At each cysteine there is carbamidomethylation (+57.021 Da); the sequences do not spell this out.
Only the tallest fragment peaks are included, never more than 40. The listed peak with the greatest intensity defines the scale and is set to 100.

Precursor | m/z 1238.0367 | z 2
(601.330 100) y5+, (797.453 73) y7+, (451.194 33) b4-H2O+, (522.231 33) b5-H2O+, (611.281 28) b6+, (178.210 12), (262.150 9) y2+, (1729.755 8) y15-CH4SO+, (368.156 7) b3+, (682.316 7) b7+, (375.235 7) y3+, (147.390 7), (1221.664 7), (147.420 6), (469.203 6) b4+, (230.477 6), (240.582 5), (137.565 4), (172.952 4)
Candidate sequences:
1) (-17.03)-QQQTAAAVM(+15.99)DM(+15.99)DEEDPVPEISR | probable, 90%
Formula: C100H159N27O42S2 | Backbone bonds with an ion: 8 of 21 | Neutral mass: 2474.059 Da | Stretches of unproven order: Q1-Q3, V8-D15, P16-V17, P18-E19, S21-R22

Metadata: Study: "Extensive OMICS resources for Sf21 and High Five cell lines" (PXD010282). Organisms in this study: Spodoptera frugiperda and Trichoplusia ni. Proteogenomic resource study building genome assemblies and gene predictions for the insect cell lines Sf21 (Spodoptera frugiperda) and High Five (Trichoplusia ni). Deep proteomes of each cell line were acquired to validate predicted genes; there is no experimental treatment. Sample conditions: strain: High Five; material: cells; extract: tryptic peptides, high pH reversed-phase prefractionated; method: MaxQuant Andromeda peak list, HCD FTMS. Protease: trypsin. Charge deconvolution was applied to those fragments whose charge was readable.